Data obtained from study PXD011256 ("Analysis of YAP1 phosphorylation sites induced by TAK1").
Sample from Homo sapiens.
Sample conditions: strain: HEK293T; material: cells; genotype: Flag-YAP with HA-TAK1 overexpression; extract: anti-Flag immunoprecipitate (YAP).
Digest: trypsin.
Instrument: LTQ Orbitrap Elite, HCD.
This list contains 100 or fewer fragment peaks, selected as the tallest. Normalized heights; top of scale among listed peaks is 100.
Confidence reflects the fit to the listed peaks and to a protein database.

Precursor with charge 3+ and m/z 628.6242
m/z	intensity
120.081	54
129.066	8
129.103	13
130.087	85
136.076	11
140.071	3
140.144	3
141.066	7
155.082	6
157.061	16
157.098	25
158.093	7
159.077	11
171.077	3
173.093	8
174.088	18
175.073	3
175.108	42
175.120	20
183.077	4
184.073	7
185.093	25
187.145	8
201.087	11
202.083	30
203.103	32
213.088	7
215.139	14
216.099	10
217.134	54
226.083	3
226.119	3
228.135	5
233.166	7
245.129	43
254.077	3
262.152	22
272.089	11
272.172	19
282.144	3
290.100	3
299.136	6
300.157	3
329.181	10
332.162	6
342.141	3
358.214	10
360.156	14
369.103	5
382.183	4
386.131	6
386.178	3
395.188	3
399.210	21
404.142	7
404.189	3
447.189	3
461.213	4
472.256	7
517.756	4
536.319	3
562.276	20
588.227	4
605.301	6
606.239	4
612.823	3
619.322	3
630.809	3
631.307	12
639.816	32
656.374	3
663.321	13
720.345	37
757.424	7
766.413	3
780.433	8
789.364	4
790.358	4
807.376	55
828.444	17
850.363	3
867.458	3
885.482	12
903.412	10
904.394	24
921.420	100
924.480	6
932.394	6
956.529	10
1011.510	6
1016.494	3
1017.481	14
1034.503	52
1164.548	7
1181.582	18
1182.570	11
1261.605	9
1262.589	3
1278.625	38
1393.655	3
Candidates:
#1 TTNSSDPFLNSGTYHSR (confident)
Modifications: none
Molecular formula: C79H118N24O30
Calculated mass: 1882.8446 Da
Precursor error: +3.3 ppm
Share of listed intensity explained: 73%
Cleavages seen: 13 of 16
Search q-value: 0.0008
Source protein: Transcriptional coactivator YAP1 (YAP1, P46937)
Position in protein: 378-394
Precursor neutral mass: 1882.851 Da
Order taken from the database: N3-S5
Explained peaks: 921.420 is y8, 807.376 is y7, 120.081 is immonium F, 217.134 is internal-PF-CO, 1034.503 is y9, 245.129 is internal-PF, 175.108 is a2, 1278.625 is y11, 720.345 is y6, 639.816 is y11(2+), 203.103 is b2, 202.083 is internal-NS, 185.093 is b2-H2O, 904.394 is y8-NH3, 262.152 is y2, 399.210 is y3, 562.276 is y4, 175.120 is y1, 174.088 is internal-NS-CO, 1181.582 is y10, 157.061 is internal-SS-H2O, 1017.481 is y9-NH3, 360.156 is internal-DPF, 663.321 is y5, 631.307 is y11-NH3(2+), 136.076 is immonium Y, 272.089 is internal-SSD-H2O, 159.077 is internal-GT, 903.412 is y8-H2O, 216.099 is internal-TN, 358.214 is internal-PFL, 1261.605 is y11-NH3, 158.093 is y1-NH3, 472.256 is internal-PFLN, 141.066 is internal-GT-H2O, 213.088 is internal-DP, 404.142 is internal-NSSD, 184.073 is internal-NS-H2O, 1164.548 is y10-NH3, 299.136 is b3-H2O, 332.162 is y5(2+), 228.135 is internal-LN, 461.213 is y8(2+), 588.227 is b6-H2O, 606.239 is b6, 382.183 is y3-NH3, 789.364 is y7-H2O, 517.756 is y9(2+), 850.363 is b8, 290.100 is internal-SSD, 630.809 is y11-H2O(2+), 1016.494 is y9-H2O, 404.189 is y7(2+), 1393.655 is y12, 447.189 is internal-SDPF, 395.188 is y7-H2O(2+), 175.073 is internal-SS